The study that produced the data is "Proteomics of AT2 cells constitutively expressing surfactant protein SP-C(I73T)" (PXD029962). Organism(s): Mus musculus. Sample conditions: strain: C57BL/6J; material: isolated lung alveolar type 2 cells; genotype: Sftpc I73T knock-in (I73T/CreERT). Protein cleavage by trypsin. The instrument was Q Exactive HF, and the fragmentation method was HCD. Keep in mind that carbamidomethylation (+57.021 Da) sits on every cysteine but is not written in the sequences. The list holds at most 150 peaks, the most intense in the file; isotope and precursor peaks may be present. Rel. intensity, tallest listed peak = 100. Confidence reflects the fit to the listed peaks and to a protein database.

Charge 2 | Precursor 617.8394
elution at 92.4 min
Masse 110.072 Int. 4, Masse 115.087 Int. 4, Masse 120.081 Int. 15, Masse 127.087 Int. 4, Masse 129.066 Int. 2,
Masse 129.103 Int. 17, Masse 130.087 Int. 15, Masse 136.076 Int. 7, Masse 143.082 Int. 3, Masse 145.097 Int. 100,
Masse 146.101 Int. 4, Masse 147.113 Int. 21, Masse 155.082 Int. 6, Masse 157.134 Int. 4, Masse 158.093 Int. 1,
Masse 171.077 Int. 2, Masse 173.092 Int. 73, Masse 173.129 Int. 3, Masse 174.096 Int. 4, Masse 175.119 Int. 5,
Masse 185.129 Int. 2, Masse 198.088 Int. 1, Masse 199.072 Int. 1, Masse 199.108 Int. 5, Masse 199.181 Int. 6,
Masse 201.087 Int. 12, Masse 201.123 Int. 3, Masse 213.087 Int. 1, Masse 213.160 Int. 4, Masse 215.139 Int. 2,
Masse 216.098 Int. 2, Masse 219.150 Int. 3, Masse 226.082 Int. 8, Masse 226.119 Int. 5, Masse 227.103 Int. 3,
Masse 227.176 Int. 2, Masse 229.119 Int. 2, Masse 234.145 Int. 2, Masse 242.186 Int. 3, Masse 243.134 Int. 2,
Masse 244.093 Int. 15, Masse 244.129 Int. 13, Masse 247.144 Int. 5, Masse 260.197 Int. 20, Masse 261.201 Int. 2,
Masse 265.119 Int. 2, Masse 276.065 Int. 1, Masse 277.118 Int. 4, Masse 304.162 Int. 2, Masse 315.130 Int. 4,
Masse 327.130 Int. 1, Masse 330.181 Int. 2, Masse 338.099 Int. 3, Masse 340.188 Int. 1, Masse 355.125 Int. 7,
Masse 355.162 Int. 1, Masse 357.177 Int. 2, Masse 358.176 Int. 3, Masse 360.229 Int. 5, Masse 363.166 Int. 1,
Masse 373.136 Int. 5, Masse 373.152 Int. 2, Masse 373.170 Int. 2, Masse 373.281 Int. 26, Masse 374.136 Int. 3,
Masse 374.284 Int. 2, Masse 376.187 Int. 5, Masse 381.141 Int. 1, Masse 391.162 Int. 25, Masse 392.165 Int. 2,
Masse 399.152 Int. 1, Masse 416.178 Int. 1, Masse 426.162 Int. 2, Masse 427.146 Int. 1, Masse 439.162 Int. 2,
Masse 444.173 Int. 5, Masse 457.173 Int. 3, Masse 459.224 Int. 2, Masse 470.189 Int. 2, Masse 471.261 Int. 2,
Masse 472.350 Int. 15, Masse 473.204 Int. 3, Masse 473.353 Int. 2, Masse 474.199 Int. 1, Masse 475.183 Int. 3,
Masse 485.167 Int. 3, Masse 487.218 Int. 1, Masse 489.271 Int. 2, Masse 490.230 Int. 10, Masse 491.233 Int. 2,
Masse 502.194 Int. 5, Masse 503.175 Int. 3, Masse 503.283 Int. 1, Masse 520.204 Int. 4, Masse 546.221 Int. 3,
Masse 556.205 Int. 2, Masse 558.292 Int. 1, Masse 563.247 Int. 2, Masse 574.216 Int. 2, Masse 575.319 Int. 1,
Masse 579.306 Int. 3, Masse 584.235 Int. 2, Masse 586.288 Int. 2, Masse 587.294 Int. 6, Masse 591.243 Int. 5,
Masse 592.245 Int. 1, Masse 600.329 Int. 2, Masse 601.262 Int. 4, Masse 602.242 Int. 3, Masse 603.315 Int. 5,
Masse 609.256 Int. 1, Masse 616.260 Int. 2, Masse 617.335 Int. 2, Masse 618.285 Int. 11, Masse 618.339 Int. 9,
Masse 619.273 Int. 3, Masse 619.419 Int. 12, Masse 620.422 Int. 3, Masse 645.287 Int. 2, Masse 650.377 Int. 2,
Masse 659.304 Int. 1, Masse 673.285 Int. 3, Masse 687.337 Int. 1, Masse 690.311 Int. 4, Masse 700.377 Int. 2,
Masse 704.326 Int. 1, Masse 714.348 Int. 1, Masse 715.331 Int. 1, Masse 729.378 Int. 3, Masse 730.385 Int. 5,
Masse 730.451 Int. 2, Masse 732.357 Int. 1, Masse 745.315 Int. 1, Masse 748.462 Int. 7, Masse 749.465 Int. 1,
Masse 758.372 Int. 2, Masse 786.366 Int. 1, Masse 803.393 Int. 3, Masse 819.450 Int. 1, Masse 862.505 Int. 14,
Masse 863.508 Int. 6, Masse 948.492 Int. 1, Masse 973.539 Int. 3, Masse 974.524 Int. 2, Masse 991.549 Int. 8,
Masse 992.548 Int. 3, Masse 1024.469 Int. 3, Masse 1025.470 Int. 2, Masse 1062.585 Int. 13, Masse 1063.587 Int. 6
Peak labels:
  147.113 y1
  260.197 y2
  373.281 y3
  472.350 y4
  748.462 y6
  862.505 y7
  991.549 y8
  1062.585 y9
  173.092 b2
  244.129 b3
  373.170 b4
  487.218 b5
  129.103 y1-H2O
  130.087 y1-NH3
  242.186 y2-H2O
  730.451 y6-H2O
  973.539 y8-H2O
  974.524 y8-NH3
  155.082 b2-H2O
  226.119 b3-H2O
  355.162 b4-H2O
  470.189 b5-NH3
  745.315 b7-H2O
  145.097 a2
  459.224 a5
  115.087 int. AA-CO
  143.082 int. AA
  199.181 int. LL-CO
  201.087 int. AE
  213.160 int. VL
  216.098 int. EN-CO
  219.150 int. FV-CO
  226.082 int. EN-H2O
  227.176 int. LL
  244.093 int. EN
  247.144 int. FV
  277.118 int. EF
  315.130 int. AEN
  355.125 int. ENE-H2O
  358.176 int. EFV-H2O
  360.229 int. FVL
  373.136 int. ENE
  373.152 int. NEF-H2O
  376.187 int. EFV
  391.162 int. NEF
  444.173 int. AENE
  489.271 int. EFVL
  490.230 int. NEFV
  520.204 int. ENEF
  120.081 immonium F
  146.101 a2 isotope
  174.096 b2 isotope
  261.201 y2 isotope
  374.284 y3 isotope
  392.165 int. NEF isotope
  473.353 y4 isotope
  491.233 int. NEFV isotope
  749.465 y6 isotope
  863.508 y7 isotope
  992.548 y8 isotope
  1063.587 y9 isotope
Suggested sequence: TAAENEFVLLK, probability 99%
PTMs: none
Chemical formula: C56H91N13O18
Explained intensity: 71%
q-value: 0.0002
Observed mass: 1233.664 Da
Stretches of unproven order: T1-A2, E6-F7